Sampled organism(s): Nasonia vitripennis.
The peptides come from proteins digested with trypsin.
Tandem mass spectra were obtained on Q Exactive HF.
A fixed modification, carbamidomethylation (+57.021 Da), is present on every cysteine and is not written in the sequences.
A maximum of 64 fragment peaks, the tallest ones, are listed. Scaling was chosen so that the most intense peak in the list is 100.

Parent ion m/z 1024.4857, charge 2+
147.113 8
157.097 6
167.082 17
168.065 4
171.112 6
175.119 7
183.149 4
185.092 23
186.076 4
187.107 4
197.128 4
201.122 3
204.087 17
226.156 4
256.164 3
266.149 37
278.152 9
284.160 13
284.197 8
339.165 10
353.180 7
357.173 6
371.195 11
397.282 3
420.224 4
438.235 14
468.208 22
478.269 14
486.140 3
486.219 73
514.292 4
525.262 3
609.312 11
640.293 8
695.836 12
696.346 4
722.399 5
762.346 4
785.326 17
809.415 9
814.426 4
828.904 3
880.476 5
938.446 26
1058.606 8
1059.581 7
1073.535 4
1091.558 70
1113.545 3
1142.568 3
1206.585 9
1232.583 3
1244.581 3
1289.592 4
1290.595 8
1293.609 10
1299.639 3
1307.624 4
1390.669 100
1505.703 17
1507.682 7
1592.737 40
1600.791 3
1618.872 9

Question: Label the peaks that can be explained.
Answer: 147.113 (y1); 157.097 (PS-CO internal); 167.082 (PS-H2O internal); 185.092 (PS internal); 187.107 (SV internal); 201.122 (SL internal); 266.149 (PSV-H2O internal); 278.152 (y2); 284.160 (PSV internal); 339.165 (b4-H2O); 357.173 (b4); 371.195 (PSVS internal); 438.235 (b5-H2O); 478.269 (y4); 486.219 (PSVSD internal); 525.262 (b6-H2O); 609.312 (y5); 640.293 (b7-H2O); 695.836 (y13++); 722.399 (y6); 809.415 (y7); 880.476 (y8); 938.446 (y18++); 1073.535 (y10-H2O); 1091.558 (y10); 1206.585 (y11); 1293.609 (y12); 1390.669 (y13); 1505.703 (y14); 1592.737 (y15)

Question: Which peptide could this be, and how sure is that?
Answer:
1) ATPSVSDPSDPNASLMSLMK 99%

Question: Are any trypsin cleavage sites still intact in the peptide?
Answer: No missed sites.

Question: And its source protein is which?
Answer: Calcyclin-binding protein (103317197, A0A7M7HEU3), residues 176 to 195.

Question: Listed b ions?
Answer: b4.